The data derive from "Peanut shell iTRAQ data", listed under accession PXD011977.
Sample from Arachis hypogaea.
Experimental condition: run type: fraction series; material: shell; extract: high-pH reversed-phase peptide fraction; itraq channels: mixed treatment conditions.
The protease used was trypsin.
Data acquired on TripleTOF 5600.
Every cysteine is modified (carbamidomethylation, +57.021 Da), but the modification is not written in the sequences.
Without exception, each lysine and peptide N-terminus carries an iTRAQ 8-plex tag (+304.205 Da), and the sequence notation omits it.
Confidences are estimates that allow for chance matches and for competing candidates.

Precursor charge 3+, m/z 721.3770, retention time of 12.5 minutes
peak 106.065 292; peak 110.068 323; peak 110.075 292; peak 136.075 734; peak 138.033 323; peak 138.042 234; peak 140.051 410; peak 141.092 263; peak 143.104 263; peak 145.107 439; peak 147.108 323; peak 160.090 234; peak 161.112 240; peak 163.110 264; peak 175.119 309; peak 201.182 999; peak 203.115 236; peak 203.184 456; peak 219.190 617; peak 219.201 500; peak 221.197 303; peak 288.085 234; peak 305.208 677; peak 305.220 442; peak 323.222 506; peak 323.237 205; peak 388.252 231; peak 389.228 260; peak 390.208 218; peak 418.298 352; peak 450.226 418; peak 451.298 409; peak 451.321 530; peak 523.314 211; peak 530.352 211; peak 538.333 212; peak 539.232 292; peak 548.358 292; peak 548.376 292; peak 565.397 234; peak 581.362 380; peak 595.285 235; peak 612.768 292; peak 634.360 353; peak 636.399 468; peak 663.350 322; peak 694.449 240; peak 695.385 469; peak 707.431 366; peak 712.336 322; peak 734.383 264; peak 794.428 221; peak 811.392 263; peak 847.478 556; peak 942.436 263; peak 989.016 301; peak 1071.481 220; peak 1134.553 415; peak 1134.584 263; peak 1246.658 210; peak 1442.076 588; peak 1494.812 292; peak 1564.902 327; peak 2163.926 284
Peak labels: 451.321 y1; 695.385 y3; 847.478 b5; 1134.553 b8; 136.075 imm. Y
Peptide matches:
1) QETAIN[+0.9840]GDYAVEDK, probability 60%